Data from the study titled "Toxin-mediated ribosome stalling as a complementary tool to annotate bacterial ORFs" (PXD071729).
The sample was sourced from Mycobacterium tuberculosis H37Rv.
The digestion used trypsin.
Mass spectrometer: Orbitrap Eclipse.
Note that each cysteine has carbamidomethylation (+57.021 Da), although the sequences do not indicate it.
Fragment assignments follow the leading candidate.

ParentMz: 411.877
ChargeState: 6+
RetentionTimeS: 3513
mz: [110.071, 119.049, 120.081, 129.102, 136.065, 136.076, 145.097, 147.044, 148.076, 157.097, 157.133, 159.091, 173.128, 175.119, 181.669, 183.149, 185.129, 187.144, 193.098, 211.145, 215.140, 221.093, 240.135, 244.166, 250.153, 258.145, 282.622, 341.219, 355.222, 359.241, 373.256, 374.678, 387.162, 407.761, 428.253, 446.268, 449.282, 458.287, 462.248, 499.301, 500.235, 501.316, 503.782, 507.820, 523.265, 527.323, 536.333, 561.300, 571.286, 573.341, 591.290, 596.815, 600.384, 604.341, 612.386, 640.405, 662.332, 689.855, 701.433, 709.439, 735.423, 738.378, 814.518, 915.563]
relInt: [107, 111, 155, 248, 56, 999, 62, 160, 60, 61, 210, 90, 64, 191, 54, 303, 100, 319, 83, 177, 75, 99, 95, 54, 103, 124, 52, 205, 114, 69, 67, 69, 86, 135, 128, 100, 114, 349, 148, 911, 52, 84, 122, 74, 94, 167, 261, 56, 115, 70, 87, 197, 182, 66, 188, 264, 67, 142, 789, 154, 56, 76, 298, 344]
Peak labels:
| m/z | ion |
|---|---|
| 175.12 | y1 |
| 373.26 | y3 |
| 735.42 | y7 |
| 446.27 | y8²⁺ |
| 503.78 | y9²⁺ |
| 561.30 | y10²⁺ |
| 596.82 | y11²⁺ |
| 689.86 | y12²⁺ |
| 738.38 | y13²⁺ |
| 145.10 | a2 |
| 110.07 | imm. H |
| 159.09 | imm. W |
Peptide matches:
  TAITHGMHAAPWADDRPGAHVVR (prob. 90%)
PTMs: none
Calculated mass: 2465.2135 Da
Explained intensity: 12%
Backbone bonds with an ion: 9 of 22
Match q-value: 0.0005
Protein: Probable acyl-CoA dehydrogenase FadE8 (fadE8, I6X9J0)
Protein's organism: Mycobacterium tuberculosis
Observed mass: 2465.218 Da
Order not fixed by the main ion series: T1-A10, P17-H20
Probably co-isolated: YGVTLTVRPTK [z=3] - b2 221.09, y4 501.32, y5 600.38, y6 701.43, y7 814.52, y8 915.56